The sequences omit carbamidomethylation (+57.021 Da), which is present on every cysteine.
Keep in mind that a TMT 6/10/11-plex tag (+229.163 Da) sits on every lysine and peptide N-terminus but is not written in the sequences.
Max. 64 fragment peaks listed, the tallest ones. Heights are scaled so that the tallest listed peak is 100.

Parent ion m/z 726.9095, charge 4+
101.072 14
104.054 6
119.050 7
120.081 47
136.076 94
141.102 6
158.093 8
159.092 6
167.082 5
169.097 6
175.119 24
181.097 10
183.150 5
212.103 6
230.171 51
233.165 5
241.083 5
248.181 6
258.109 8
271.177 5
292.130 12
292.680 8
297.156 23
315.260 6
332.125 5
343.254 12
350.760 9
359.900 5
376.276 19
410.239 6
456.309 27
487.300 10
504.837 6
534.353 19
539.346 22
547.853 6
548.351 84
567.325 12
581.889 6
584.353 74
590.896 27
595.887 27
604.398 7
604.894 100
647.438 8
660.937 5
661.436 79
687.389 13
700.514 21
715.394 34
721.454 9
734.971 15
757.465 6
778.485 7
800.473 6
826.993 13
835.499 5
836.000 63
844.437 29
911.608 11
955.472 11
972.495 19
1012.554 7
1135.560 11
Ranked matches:
#1 LKPNPSLLFSDVYQEMPAQLR (0.99)
Formula: C127[13C]8H216N30[15N]2O36S
Calculated monoisotopic mass: 2903.5985 Da
Error: +3.6 ppm
Backbone bonds with an ion: 17 of 20
Order taken from the database: P3-N4, A18-L20
Annotated peaks: y1 at 175.119; y4 at 487.300; y5 at 584.353; y5++ at 292.680; y6 at 715.394; y7 at 844.437; y8 at 972.495; y9 at 1135.560; b1 at 343.254; b2 at 700.514; b2++ at 350.760; b4 at 911.608; b4++ at 456.309; b5++ at 504.837; b6++ at 548.351; b7++ at 604.894; b8++ at 661.436; b9++ at 734.971; b10++ at 778.485; b11++ at 836.000; y1-NH3 at 158.093; y2-NH3 at 271.177; y5-NH3 at 567.325; y8-NH3 at 955.472; b6-H2O++ at 539.346; b7-H2O++ at 595.887; b11-H2O++ at 826.993; a1 at 315.260; internal-PA-CO at 141.102; internal-PA at 169.097; internal-PN at 212.103; internal-QE at 258.109; internal-YQ at 292.130; internal-PAQ at 297.156; internal-PAQL at 410.239; Imm-Q at 101.072; Imm-M at 104.054; Imm-F at 120.081; Imm-Y at 136.076; tag ion at 230.171

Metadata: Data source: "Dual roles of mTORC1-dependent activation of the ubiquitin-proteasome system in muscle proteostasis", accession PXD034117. Species: Mus musculus. Conditions of this sample: material: skeletal muscle. The enzyme used for digestion was trypsin. Tandem mass spectra were obtained on Q Exactive HF.